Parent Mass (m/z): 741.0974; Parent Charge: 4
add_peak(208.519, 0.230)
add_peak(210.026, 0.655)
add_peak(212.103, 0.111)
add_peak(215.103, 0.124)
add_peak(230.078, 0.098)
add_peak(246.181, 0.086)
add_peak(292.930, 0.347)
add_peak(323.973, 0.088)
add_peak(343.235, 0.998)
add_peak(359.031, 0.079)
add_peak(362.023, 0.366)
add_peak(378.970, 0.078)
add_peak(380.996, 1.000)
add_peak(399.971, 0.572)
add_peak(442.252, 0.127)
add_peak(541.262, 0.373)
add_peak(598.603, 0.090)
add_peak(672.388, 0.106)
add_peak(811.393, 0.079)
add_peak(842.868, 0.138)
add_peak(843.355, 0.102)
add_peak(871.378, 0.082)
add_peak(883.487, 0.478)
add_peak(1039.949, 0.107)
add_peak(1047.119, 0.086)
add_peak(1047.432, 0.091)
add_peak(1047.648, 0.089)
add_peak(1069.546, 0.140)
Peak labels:
mz,ion
215.103,b2
246.181,y2
343.235,y3
442.252,y8^2
541.262,PKDAE internal
672.388,y6
842.868,b15^2
871.378,b8
883.487,y8
1039.949,b19^2
1069.546,y10
Leading candidate: VDNDSPKDAEQHYNAHAGEPNTLDPVK, very likely
Modifications: none; Chemical formula: C125H189N37O47; Calculated monoisotopic mass: 2960.3537 Da; Error: +2.3 ppm; Share of listed intensity explained: 40%; Backbone bonds with an ion: 8 of 26; Order not fixed by the main ion series: V1-D2, N3-D8, A9-A15, H16-A17, G18-E19, P20-N21, T22-D24, V26-K27

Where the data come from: Proteins were digested with trypsin. Setup: Q Exactive HF, HCD.